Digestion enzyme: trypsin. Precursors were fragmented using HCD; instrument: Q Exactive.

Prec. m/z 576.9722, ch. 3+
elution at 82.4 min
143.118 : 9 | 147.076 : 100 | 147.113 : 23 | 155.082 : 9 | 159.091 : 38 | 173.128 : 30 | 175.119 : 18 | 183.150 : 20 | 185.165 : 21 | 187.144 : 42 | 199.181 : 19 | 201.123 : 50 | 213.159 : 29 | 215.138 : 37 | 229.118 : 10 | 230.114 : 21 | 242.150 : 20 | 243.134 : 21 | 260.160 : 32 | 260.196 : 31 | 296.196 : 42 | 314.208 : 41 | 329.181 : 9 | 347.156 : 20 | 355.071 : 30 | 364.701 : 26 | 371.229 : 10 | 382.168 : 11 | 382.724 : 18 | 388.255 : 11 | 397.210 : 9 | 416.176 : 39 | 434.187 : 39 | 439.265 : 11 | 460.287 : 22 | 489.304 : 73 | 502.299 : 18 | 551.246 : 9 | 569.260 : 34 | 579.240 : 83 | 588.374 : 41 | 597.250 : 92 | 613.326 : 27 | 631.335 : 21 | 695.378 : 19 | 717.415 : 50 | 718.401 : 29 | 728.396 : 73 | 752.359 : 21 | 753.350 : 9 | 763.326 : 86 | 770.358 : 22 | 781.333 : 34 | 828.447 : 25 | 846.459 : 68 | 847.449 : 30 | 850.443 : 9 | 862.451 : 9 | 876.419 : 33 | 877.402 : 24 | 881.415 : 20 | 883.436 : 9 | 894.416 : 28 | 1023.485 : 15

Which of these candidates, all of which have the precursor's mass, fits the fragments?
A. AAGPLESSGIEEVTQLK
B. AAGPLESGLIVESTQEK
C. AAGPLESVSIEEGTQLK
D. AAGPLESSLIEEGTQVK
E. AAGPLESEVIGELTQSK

A, that is, AAGPLESSGIEEVTQLK.

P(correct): 0.99
Interpreted peaks:
m/z 147.113: y1
m/z 260.196: y2
m/z 388.255: y3
m/z 489.304: y4
m/z 588.374: y5
m/z 717.415: y6
m/z 846.459: y7
m/z 770.358: b9
m/z 371.229: y3-NH3
m/z 828.447: y7-H2O
m/z 752.359: b9-H2O